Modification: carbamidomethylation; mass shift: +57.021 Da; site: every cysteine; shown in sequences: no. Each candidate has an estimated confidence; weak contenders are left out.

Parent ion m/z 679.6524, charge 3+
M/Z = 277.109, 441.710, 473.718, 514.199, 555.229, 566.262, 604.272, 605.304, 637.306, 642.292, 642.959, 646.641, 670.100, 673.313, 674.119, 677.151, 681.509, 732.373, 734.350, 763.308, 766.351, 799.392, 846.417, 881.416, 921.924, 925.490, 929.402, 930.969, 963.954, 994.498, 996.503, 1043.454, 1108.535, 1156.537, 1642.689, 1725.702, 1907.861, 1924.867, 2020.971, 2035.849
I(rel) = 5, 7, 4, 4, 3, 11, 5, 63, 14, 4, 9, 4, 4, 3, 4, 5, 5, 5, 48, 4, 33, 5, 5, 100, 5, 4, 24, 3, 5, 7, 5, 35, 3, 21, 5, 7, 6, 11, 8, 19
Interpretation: NHQSVAEYNIFEGMELR
Match confidence: high, 99%
Next best: none close
Modifications: none
Elemental formula: C88H133N25O29S
Calculated mass: 2035.9422 Da
Precursor error: -3.3 ppm
Bond coverage: 8 of 16
Protein: Dihydropyrimidinase-related protein 3 (Dpysl3, Q62188)
Residues: 424-440
Taxon: Mus musculus
Observed mass: 2035.935 Da
Identified fragments:
b(5)	566.262
y(5)	605.304
b(6)	637.306
y(6)	734.350
b(7)	766.351
y(7)	881.416
b(8)	929.402
y(8)	994.498
b(9)	1043.454
y(9)	1108.535
b(10)	1156.537

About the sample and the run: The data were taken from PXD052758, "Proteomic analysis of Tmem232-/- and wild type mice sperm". In terms of species, the sample is from Mus musculus. Recorded for this sample: material: sperm from caudal epididymis; time: 8 weeks old; multiplexed genotypes: Tmem232 knockout and wild type. The proteins had been digested by trypsin. The measurements were made on timsTOF Pro. The peak lists were processed by MaxQuant, which moves fragments of known charge to their 1+ m/z.